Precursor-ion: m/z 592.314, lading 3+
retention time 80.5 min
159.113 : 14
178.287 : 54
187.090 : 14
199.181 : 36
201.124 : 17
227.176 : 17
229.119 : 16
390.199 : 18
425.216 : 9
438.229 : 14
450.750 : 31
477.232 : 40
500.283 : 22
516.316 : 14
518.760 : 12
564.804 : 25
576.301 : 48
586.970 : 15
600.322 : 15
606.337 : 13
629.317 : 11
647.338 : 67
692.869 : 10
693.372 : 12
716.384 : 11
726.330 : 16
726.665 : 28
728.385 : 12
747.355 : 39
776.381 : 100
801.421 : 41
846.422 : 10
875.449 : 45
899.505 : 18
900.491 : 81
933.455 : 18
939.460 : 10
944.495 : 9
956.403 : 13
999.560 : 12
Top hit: MN(deam)KEILAVVEAVSNEK
Certainty: strong, 85%
Competing matches: none
Elemental formula: C76H131N19O27S
Theoretical neutral mass: 1773.9183 Da
Matched intensity: 67%
Bonds covered: 7 of 15
From protein: Transcription termination/antitermination protein NusA (nusA, P0AFF8)
Species: Escherichia coli
Assigned peaks:
m/z 187.09: y3-NH3++
m/z 199.18: internal-IL-CO
m/z 201.12: internal-VE-CO
m/z 227.18: internal-IL
m/z 229.12: internal-VE
m/z 390.20: y3
m/z 438.23: y8++
m/z 450.75: b8++
m/z 477.23: y4
m/z 500.28: b9++
m/z 564.80: b10++
m/z 576.30: y5
m/z 600.32: b11++
m/z 647.34: y6
m/z 693.37: b13++
m/z 776.38: y7
m/z 801.42: b7
m/z 875.45: y8
m/z 900.49: b8
m/z 999.56: b9

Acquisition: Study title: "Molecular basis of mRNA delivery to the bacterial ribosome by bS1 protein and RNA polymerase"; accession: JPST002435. Taxonomy: Escherichia coli. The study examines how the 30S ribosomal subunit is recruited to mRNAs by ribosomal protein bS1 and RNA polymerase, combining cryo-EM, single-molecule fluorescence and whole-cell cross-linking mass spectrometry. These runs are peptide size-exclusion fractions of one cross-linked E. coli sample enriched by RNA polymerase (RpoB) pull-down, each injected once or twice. Proteins were cut into peptides with trypsin. Data were collected with HCD fragmentation on Orbitrap Fusion Lumos.